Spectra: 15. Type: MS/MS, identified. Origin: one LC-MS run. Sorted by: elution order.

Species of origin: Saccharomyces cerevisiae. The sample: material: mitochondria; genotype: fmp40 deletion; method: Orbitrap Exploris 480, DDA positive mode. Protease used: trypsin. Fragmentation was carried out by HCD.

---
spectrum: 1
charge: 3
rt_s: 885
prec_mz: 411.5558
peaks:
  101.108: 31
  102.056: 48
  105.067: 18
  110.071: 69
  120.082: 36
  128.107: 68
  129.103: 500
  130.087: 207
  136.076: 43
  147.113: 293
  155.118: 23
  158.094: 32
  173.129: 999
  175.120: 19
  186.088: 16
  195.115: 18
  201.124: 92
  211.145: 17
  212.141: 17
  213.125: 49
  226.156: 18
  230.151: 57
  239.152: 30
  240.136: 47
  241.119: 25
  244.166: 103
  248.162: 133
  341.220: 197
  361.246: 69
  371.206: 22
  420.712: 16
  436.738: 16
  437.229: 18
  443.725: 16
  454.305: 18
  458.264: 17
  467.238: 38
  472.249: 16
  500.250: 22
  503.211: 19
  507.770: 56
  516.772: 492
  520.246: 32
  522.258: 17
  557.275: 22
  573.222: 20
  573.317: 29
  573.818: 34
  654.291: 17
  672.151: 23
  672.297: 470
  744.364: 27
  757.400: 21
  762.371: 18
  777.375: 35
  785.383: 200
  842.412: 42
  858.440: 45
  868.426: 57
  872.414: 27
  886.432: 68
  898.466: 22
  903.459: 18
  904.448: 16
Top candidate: SIVRDEGDLTK (0.99)
Ion assignments:
173.129,a2
129.103,y1-H2O
516.772,y9++
147.113,y1
130.087,y1-NH3
248.162,y2
201.124,b2
361.246,y3
230.151,y2-H2O
507.770,y9-H2O++
102.056,imm(E)
467.238,y8++
573.818,y10++ isotope
101.108,imm(K)
573.317,y10++
872.414,b8
371.206,internal VRD
500.250,internal VRDE
458.264,y4-H2O

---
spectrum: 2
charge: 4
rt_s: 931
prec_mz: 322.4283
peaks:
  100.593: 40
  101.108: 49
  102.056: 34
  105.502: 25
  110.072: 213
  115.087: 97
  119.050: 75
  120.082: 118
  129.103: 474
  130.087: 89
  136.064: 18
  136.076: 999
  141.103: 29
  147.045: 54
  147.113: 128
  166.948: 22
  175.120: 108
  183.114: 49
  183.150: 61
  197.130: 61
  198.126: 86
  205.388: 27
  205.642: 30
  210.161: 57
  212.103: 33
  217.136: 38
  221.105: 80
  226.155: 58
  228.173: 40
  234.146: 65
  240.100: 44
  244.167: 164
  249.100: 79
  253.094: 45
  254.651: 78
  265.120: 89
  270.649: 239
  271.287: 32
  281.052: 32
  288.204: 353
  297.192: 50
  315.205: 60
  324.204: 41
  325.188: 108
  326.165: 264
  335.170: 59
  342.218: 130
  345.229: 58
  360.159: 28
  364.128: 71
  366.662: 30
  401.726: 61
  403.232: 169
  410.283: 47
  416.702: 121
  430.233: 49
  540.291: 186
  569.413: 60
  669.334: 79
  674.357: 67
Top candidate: KVNIYEHDLR (0.99)
Ion assignments:
136.076,imm(Y)
288.204,y2
326.165,y5-H2O++
270.649,y4++
110.072,imm(H)
540.291,y4
403.232,y3
342.218,b3
416.702,y6++
175.120,y1
325.188,b3-NH3
669.334,y5
335.170,y5++
210.161,b2-H2O
101.108,a1
253.094,internal HD
324.204,b3-H2O
228.173,b2
102.056,imm(E)

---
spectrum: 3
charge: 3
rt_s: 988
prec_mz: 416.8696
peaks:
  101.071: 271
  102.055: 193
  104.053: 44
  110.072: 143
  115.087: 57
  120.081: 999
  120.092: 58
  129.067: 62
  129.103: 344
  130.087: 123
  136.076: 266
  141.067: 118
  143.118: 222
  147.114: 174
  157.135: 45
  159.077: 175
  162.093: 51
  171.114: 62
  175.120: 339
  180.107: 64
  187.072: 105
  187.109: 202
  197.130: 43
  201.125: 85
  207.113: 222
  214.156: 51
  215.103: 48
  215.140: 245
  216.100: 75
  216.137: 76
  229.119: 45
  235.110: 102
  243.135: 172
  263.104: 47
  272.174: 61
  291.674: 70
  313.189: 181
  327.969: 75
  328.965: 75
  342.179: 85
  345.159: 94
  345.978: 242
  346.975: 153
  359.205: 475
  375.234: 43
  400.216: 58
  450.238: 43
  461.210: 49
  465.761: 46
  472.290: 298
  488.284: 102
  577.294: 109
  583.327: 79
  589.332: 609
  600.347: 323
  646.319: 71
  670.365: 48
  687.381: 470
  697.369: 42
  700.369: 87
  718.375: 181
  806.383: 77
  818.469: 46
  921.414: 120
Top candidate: LDVDMDEQRK (0.90)
Ion assignments:
129.103,y1-H2O
101.071,imm(Q)
102.055,imm(E)
147.114,y1
130.087,y1-NH3
921.414,y7
201.125,a2
806.383,y6
461.210,y7++
229.119,b2
104.053,imm(M)
Likely also present: FSQIPSR (2+, m/z 417.73): y1 175.120, b2 235.110, y3 359.205, y4 472.290, y5 600.347, y6 687.381

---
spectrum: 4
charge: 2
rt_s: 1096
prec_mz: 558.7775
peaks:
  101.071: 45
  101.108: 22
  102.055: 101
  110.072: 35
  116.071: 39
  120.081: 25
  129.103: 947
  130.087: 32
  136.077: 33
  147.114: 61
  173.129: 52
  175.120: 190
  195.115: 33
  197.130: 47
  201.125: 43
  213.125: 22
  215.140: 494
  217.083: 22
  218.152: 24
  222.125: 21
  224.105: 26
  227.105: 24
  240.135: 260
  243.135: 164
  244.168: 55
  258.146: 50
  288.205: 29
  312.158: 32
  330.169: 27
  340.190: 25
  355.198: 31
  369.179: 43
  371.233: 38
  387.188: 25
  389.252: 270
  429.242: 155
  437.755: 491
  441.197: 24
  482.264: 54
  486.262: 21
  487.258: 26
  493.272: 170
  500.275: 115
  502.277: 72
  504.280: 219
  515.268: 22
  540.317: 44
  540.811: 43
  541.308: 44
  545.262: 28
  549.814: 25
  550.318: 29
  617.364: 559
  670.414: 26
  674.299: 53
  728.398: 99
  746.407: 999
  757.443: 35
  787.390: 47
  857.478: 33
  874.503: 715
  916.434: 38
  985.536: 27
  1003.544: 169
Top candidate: LSELEGDEPK (0.90)
Ion assignments:
129.103,y1-H2O
102.055,imm(E)
147.114,y1
244.168,y2
674.299,y6
173.129,a2
787.390,y7
201.125,b2
916.434,y8
312.158,b3-H2O
130.087,y1-NH3
355.198,y3-H2O
545.262,y5
330.169,b3
101.108,imm(K)

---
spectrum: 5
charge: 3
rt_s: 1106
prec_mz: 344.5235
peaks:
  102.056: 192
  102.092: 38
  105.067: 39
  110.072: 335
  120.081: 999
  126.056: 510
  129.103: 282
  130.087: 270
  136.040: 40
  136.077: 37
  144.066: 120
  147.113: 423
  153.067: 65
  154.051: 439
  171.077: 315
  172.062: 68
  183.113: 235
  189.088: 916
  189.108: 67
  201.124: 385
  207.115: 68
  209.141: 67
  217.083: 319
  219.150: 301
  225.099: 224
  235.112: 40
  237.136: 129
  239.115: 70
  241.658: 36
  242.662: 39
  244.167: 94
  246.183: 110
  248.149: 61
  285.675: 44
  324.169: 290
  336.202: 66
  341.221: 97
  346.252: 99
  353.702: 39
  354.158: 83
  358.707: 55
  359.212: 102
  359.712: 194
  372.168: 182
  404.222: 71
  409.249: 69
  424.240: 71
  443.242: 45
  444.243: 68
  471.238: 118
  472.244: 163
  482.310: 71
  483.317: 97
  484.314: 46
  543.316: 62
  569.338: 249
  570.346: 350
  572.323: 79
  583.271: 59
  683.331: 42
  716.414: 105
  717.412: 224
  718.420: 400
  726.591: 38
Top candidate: SEVFSHVVK (0.99)
Ion assignments:
120.081,imm(F)
189.088,a2
147.113,y1
110.072,imm(H)
217.083,b2
324.169,internal SHV
129.103,y1-H2O
130.087,y1-NH3
569.338,y5
102.056,imm(E)
372.168,internal FSH
471.238,internal VFSH
246.183,y2
716.414,y6
354.158,internal FSH-H2O
482.310,y4
336.202,internal HVV
358.707,y6++
241.658,y4++

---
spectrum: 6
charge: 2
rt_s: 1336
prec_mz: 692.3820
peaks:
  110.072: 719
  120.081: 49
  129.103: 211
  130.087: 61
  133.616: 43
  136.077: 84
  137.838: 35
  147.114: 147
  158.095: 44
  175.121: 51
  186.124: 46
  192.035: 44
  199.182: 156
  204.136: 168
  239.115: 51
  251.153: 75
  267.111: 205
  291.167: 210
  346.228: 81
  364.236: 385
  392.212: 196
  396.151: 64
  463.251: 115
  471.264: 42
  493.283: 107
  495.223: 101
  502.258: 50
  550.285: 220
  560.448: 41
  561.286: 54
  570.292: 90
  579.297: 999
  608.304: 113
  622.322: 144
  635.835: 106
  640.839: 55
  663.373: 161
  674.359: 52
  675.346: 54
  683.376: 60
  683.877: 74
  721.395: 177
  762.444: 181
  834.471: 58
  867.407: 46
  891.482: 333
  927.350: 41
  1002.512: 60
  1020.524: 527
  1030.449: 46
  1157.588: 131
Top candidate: LLHEEVISATSGK (0.99)
Ion assignments:
579.297,y11++
110.072,imm(H)
1020.524,y10
364.236,b3
891.482,y9
550.285,y6
129.103,y1-H2O
291.167,y3
267.111,internal HE
392.212,y4
762.444,y8
721.395,b6
204.136,y2
663.373,y7
199.182,a2
147.114,y1
622.322,b5
1157.588,y11
463.251,y5
493.283,b4
635.835,y12++
495.223,internal HEEV
570.292,y11-H2O++
346.228,b3-H2O
251.153,internal LH
683.877,p-NH3++
396.151,internal HEE
130.087,y1-NH3
683.376,p-H2O++
1002.512,y10-H2O
834.471,b7
239.115,internal HE-CO
502.258,y10-NH3++
186.124,y2-H2O

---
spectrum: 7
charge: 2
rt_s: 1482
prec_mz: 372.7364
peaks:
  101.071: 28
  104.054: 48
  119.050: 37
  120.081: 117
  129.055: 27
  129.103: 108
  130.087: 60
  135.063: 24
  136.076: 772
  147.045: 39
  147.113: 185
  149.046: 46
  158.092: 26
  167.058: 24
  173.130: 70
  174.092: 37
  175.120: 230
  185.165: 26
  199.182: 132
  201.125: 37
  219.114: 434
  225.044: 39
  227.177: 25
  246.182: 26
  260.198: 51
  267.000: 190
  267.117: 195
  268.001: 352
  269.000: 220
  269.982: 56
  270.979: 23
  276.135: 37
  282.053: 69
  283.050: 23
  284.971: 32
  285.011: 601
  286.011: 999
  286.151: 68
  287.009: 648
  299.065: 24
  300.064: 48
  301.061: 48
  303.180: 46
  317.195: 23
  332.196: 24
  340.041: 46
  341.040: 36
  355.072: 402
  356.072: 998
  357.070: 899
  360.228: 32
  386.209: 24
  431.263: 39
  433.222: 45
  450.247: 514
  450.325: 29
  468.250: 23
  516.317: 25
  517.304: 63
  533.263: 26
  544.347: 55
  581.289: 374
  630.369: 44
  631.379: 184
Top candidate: ISLANVK (0.90)
Ion assignments:
147.113,y1
631.379,y6
129.103,y1-H2O
173.130,a2
130.087,y1-NH3
544.347,y5
431.263,y4
201.125,b2
360.228,y3
246.182,y2

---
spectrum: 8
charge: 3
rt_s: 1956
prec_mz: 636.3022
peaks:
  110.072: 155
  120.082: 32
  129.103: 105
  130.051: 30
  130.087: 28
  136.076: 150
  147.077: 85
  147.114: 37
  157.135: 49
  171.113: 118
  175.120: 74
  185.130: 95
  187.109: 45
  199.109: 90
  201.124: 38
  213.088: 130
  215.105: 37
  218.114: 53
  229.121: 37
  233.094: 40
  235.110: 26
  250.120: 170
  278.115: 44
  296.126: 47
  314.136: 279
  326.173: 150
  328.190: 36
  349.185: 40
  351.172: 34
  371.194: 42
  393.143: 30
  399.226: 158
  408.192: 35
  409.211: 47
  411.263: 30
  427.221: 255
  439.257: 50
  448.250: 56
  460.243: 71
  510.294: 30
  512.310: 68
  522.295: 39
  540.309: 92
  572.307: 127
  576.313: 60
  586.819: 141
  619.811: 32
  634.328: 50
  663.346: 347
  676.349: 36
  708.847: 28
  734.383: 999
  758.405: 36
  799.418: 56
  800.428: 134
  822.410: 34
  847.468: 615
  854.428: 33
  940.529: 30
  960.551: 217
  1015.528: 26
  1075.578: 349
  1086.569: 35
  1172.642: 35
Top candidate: NYDVLVDEHSTPSVGM(+15.99)K (0.90)
Ion assignments:
250.120,a2
110.072,imm(H)
136.076,imm(Y)
129.103,y1-H2O
634.328,y6
278.115,b2
147.114,y1
758.405,y8-CH4SO
822.410,y8
351.172,y3
393.143,b3
130.087,y1-NH3

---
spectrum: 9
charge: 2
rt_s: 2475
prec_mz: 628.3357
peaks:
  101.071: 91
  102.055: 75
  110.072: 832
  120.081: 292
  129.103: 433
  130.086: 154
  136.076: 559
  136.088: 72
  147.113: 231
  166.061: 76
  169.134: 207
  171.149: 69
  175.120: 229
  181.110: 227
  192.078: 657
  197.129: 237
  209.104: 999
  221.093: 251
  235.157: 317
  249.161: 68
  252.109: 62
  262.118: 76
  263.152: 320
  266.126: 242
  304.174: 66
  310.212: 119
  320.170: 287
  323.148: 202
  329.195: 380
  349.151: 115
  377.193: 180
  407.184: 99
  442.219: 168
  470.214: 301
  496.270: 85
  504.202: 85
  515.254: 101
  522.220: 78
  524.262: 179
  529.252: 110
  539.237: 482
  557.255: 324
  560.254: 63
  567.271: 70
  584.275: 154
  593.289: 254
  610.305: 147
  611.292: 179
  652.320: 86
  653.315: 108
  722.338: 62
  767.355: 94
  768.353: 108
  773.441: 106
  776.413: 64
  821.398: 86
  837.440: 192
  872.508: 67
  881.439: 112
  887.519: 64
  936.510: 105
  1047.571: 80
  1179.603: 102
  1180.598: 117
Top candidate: YGVVSM(+15.99)ETLLK (0.90)
Ion assignments:
136.076,imm(Y)
129.103,y1-H2O
221.093,b2
147.113,y1
837.440,y7
130.086,y1-NH3
773.441,y7-CH4SO
936.510,y8
102.055,imm(E)
872.508,y8-CH4SO

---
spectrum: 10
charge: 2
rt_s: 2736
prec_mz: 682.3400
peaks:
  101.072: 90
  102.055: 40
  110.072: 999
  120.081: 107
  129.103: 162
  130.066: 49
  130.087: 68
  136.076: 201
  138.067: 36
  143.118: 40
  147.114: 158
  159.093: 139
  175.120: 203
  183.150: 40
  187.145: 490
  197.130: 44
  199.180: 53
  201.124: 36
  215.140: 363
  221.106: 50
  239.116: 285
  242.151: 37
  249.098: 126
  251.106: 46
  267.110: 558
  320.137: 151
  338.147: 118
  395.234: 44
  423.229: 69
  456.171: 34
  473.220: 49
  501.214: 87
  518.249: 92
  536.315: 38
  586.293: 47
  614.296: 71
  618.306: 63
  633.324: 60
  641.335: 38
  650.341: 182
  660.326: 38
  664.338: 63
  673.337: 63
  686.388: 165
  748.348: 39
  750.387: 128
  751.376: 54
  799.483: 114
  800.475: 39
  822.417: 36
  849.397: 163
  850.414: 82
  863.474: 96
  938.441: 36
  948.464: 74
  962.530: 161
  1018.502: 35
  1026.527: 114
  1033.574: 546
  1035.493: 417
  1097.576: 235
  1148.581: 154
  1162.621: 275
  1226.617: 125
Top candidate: HEAYLSILM(+15.99)DR (0.99)
Ion assignments:
110.072,imm(H)
267.110,b2
1033.574,y9-CH4SO
239.116,a2
1162.621,y10-CH4SO
1097.576,y9
175.120,y1
136.076,imm(Y)
650.341,p-CH4SO++
686.388,y6-CH4SO
320.137,b3-H2O
750.387,y6
249.098,b2-H2O
1226.617,y10
338.147,b3
1026.527,y8
863.474,y7
501.214,b4
614.296,b5
423.229,y7-H2O++
673.337,p-H2O++
473.220,a4
102.055,imm(E)
201.124,internal LS

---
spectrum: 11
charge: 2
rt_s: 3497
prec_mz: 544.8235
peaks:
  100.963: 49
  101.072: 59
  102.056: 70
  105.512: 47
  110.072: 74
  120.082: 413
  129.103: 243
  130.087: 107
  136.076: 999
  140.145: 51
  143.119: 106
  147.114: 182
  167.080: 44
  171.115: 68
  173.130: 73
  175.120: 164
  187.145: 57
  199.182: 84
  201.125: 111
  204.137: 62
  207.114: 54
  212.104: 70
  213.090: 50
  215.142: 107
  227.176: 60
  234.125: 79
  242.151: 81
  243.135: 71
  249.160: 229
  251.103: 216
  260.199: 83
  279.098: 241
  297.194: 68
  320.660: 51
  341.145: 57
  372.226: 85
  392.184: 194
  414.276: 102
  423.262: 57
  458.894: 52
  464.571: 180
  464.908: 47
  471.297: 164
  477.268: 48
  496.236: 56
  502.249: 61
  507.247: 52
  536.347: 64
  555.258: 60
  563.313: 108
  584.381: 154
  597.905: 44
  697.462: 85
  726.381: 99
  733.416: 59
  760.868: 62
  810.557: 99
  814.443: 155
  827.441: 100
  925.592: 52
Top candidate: YDLLLGPGIK (0.99)
Ion assignments:
136.076,imm(Y)
129.103,y1-H2O
279.098,b2
251.103,a2
392.184,b3
147.114,y1
471.297,y5
584.381,y6
130.087,y1-NH3
414.276,y4
810.557,y8
697.462,y7
260.199,y2
212.104,internal GPG
925.592,y9

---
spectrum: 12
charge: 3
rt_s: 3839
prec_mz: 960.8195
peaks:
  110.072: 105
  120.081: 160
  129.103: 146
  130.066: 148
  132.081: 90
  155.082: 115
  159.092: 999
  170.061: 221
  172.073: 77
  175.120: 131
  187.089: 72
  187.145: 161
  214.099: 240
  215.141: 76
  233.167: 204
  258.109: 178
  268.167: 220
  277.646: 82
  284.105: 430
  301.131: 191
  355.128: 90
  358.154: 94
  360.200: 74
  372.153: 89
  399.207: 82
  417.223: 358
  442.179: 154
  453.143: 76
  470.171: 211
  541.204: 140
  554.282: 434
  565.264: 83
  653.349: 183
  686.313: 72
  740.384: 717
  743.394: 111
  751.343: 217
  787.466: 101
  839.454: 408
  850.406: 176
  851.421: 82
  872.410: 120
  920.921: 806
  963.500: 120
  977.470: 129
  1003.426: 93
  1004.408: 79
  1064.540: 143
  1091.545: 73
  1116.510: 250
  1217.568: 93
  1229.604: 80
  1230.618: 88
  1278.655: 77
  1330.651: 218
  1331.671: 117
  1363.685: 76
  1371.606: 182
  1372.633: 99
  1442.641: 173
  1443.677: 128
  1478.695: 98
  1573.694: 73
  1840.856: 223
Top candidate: FLPTGPIAHLPM(+15.99)PENNATLVWSSSER (0.90)
Ion assignments:
159.092,imm(W)
268.167,internal GPI
751.343,y6
233.167,a2
850.406,y7
120.081,imm(F)
1064.540,y9
175.120,y1
963.500,y8
110.072,imm(H)
565.264,y5
1363.685,y12

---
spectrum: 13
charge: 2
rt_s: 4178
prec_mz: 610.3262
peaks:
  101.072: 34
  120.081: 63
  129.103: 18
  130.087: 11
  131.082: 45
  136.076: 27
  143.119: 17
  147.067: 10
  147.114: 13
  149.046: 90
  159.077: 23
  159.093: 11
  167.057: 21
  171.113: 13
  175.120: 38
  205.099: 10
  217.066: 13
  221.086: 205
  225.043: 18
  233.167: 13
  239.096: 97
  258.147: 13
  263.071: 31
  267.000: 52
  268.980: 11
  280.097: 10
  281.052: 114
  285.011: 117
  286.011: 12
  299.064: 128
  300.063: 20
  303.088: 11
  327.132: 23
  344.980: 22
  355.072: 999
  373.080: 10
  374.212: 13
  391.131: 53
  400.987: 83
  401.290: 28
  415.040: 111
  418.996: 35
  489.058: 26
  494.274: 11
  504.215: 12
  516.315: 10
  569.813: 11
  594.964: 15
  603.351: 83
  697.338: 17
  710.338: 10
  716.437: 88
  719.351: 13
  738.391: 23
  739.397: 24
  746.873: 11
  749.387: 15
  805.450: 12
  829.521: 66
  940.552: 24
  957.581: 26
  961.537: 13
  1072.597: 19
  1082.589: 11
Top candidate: M(+15.99)DQLLSDLLR (0.90)
Ion assignments:
716.437,y6
603.351,y5
829.521,y7
391.131,b3
175.120,y1
101.072,imm(Q)
263.071,b2
401.290,y3
957.581,y8
940.552,y8-NH3
327.132,b3-CH4SO
1072.597,y9
504.215,b4
516.315,y4

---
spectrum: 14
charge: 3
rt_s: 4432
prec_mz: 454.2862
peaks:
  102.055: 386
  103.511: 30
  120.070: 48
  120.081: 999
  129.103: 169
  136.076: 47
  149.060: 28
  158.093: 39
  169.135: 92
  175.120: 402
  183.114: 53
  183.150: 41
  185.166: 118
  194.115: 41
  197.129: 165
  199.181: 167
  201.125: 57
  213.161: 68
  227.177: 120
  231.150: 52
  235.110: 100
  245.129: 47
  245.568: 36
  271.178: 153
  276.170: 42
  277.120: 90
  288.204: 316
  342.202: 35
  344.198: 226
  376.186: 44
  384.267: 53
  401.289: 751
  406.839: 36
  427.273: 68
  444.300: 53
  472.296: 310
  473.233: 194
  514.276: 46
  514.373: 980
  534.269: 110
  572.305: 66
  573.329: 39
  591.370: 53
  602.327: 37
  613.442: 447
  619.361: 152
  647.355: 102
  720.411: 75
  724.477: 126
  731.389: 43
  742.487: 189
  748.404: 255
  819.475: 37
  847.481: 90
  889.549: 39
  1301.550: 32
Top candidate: KFPVFEVIILR (0.99)
Ion assignments:
120.081,imm(F)
514.373,y4
401.289,y3
613.442,y5
175.120,y1
102.055,imm(E)
288.204,y2
472.296,b4
748.404,b6
344.198,internal FPV
742.487,y6
199.181,internal II-CO
197.129,internal PV
271.178,y2-NH3
619.361,b5
724.477,y6-H2O
227.177,internal II
185.166,internal VI-CO
169.135,internal PV-CO
277.120,internal FE
847.481,b7
720.411,a6
213.161,internal VI
591.370,a5
384.267,y3-NH3
444.300,a4
245.129,internal FP
376.186,internal VFE
731.389,b6-NH3
276.170,b2
889.549,y7
158.093,y1-NH3
602.327,b5-NH3
819.475,a7
342.202,internal EVI

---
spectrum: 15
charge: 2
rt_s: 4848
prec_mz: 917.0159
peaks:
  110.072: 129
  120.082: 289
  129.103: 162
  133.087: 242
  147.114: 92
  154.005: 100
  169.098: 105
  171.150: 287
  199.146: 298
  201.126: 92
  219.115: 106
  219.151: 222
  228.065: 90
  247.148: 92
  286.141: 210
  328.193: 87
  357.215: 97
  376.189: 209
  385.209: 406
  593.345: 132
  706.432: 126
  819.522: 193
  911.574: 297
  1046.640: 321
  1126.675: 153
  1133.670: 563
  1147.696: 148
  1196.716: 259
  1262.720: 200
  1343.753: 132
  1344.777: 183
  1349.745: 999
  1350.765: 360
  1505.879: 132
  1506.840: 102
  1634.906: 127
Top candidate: VVEGVSESGGIILFLGTR (0.99)
Ion assignments:
1349.745,y13
1133.670,y11
385.209,b4
1046.640,y10
199.146,b2
120.082,imm(F)
171.150,a2
286.141,internal VEG
1262.720,y12
819.522,y7
593.345,y5
1634.906,y16
706.432,y6
357.215,a4
328.193,b3